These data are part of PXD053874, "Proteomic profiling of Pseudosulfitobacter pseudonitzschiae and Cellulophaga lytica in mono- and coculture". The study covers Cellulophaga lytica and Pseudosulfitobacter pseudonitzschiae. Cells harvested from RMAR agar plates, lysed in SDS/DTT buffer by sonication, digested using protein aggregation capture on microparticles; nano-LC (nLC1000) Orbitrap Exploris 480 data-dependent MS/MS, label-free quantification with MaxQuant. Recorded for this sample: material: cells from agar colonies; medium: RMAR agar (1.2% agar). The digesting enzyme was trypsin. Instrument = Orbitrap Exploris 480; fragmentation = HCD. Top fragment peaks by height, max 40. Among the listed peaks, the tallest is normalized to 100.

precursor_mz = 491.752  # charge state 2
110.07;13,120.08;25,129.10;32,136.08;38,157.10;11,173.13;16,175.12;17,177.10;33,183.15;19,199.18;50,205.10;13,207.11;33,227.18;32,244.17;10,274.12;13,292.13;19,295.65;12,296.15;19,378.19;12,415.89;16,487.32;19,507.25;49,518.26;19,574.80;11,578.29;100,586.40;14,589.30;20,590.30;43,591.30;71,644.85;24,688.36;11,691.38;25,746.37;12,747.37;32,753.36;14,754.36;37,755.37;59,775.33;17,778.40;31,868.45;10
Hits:
#1 GFSIAGSTSR, 99%
PTMs: none
Theoretical neutral mass: 981.4880 Da
Explained intensity: 31%
Protein match: TonB-dependent receptor plug (Celly_0153, F0RGG3)
Taxon: Cellulophaga lytica
Measured neutral mass: 981.489 Da
Specificity: one end was not made by the enzyme
Ion assignments:
y1 175.12
y5 507.25
y6 578.29
y7 691.38
y8 778.40
b2 205.10
b3 292.13
b3-H2O 274.12
a2 177.10
imm(F) 120.08